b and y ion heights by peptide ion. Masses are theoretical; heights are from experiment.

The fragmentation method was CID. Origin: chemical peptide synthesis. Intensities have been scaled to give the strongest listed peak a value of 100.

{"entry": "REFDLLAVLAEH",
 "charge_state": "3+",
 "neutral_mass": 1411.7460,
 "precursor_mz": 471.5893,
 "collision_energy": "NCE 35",
 "mz_values": [156.0768,285.1194,286.1510,320.1767,331.1689,356.1565,376.7187,387.7109,423.2294,433.2194,529.3057,548.2463,564.8242,568.3090,628.8297,629.3455,639.3461,661.3304,752.4301,774.4145,845.4516,944.5200],
 "intensity_values": [10,35,4,33,2,75,14,51,100,2,86,4,24,59,6,8,55,37,2,27,39,10],
 "assignment": ["y1","y2","b2","y6 2+","b5 2+","y3","y7 2+","b6 2+","b7 2+","b3","b9 2+","b4","b10 2+","y5","y11 2+","b11 2+","y6","b5","y7","b6","b7","b8"]}

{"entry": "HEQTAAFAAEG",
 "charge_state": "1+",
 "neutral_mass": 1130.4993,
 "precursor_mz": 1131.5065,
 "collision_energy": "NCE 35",
 "mz_values": [395.1674,496.2150,567.2521,638.2892,785.3577,856.3948,865.4050,927.4319,1056.4745],
 "intensity_values": [1,2,8,19,45,51,4,64,100],
 "assignment": ["b3","b4","b5","b6","b7","b8","y9","b9","b10"]}

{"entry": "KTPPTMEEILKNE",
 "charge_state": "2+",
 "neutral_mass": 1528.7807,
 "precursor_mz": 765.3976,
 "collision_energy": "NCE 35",
 "mz_values": [230.1499,262.1034,373.2082,390.1983,503.2824,570.8021,602.2999,616.3665,634.8496,650.8263,656.3436,691.8710,701.3502,745.4091,785.3862,874.4517,914.4288,1005.4921,1027.5128,1106.5398,1140.5969,1203.5925,1268.6919,1300.6454,1401.6930],
 "intensity_values": [1,4,1,4,5,1,3,3,3,100,2,23,14,2,2,1,2,1,6,1,17,4,8,22,5],
 "assignment": ["b2","y2","y6 2+","y3","y4","b10 2+","y10 2+","y5","b11 2+","y11 2+","b6","b12 2+","y12 2+","y6","b7","y7","b8","y8","b9","y9","b10","y10","b11","y11","y12"]}

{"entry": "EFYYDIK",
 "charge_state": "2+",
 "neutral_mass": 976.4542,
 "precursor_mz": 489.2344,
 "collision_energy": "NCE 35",
 "mz_values": [147.1128,260.1969,277.1183,351.1789,375.2238,538.2871,701.3505,718.2719],
 "intensity_values": [8,28,3,31,100,88,49,8],
 "assignment": ["y1","y2","b2","y5 2+","y3","y4","y5","b5"]}

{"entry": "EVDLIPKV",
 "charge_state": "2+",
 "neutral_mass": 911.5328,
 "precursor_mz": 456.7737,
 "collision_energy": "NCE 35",
 "mz_values": [229.1183,246.1812,342.7182,343.2340,344.1452,398.2342,569.4021,570.3134,684.4291,795.4611],
 "intensity_values": [5,10,2,100,22,8,2,6,8,2],
 "assignment": ["b2","y2","y6 2+","y3","b3","b7 2+","y5","b5","y6","b7"]}

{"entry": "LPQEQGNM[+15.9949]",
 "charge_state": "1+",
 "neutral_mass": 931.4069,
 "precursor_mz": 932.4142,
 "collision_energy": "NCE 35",
 "mz_values": [280.0962,337.1176,339.2027,465.1762,468.2453,594.2188,596.3038,653.3253,722.2774,767.3682,819.3301],
 "intensity_values": [2,4,2,27,21,15,77,30,35,100,60],
 "assignment": ["y2","y3","b3","y4","b4","y5","b5","b6","y6","b7","y7"]}

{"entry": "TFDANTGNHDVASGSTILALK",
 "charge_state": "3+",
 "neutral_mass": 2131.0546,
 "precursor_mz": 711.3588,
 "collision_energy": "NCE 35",
 "mz_values": [249.1234,364.1503,435.1874,444.3181,537.2178,549.2303,557.4021,586.7520,622.2706,650.2780,656.3670,658.4498,665.7866,694.2973,737.8133,741.8992,745.4818,792.4230,802.5033,849.4445,884.9630,889.5353,901.4212,936.9398,942.4765,960.5724,993.4818,1016.0107,1059.6409,1172.4967],
 "intensity_values": [5,4,2,1,3,1,2,13,11,2,4,4,4,3,2,5,5,7,12,11,15,18,2,2,100,17,3,2,1,1],
 "assignment": ["b2","b3","b4","y4","b10 2+","b5","y5","b11 2+","b12 2+","b6","y13 2+","y6","b13 2+","b14 2+","b15 2+","y15 2+","y7","y16 2+","y8","y17 2+","y18 2+","y9","b18 2+","b19 2+","y19 2+","y10","b20 2+","y20 2+","y11","b11"]}

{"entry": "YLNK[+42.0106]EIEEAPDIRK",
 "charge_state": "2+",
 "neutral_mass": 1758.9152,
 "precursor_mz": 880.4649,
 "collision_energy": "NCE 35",
 "mz_values": [277.1547,303.2139,391.1976,416.2980,531.3250,561.3031,566.7797,600.3170,615.3061,628.3777,672.8195,685.3698,690.3457,699.4148,729.3616,742.3912,798.9332,803.4298,807.4121,828.4574,932.4724,957.5000,1061.5150,1070.5841,1132.5521,1199.6266,1229.6049,1344.6318,1369.7322,1457.7158,1483.7751,1613.8170],
 "intensity_values": [2,12,5,96,6,15,2,2,2,100,12,12,25,89,2,53,14,24,5,83,15,86,24,62,45,43,2,13,10,6,10,4],
 "assignment": ["b2","y2","b3","y3","y4","b4","b9 2+","y10 2+","b10 2+","y5","b11 2+","y11 2+","b5","y6","b12 2+","y12 2+","y13 2+","b6","b13 2+","y7","b7","y8","b8","y9","b9","y10","b10","b11","y11","b12","y12","b13"]}

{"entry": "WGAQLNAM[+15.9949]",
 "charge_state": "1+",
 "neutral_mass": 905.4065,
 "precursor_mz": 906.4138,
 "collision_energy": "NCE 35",
 "mz_values": [315.1452,351.1333,443.2037,464.2173,556.2878,592.2759,663.3130,670.3307,720.3345,741.3679],
 "intensity_values": [5,8,17,30,59,17,23,55,5,100],
 "assignment": ["b3","y3","b4","y4","b5","y5","y6","b6","y7","b7"]}

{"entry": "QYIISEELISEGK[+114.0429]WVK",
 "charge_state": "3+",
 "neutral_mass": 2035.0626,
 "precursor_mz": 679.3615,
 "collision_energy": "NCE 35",
 "mz_values": [216.6339,246.1812,292.1292,366.2136,405.2133,430.7349,432.2605,474.2509,518.2973,530.7929,587.3350,605.3293,651.8563,716.3776,731.4199,734.3719,759.8936,802.9119,816.4356,860.4625,863.4146,872.9776,895.9516,945.4858,947.4945,954.5093,976.4986,1060.5786,1089.5826],
 "intensity_values": [1,4,3,3,3,3,12,22,2,17,13,3,15,18,33,2,100,11,64,16,4,23,3,2,47,5,5,8,3],
 "assignment": ["y3 2+","y2","b2","y5 2+","b3","y6 2+","y3","y7 2+","b4","y8 2+","y9 2+","b5","y10 2+","y11 2+","y5","b6","y12 2+","b13 2+","y13 2+","y6","b7","y14 2+","b14 2+","b15 2+","y7","y15 2+","b8","y8","b9"]}

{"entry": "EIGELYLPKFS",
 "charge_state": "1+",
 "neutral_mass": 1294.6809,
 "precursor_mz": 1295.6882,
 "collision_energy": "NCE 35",
 "mz_values": [381.2133,429.1980,478.2660,542.2820,591.3501,705.3454,754.4134,818.4294,867.4974,915.4822,996.5400,1043.5771,1053.5615,1166.6456,1190.6456],
 "intensity_values": [1,3,70,1,25,40,20,57,24,3,3,11,22,9,100],
 "assignment": ["y3","b4","y4","b5","y5","b6","y6","b7","y7","b8","y8","b9","y9","y10","b10"]}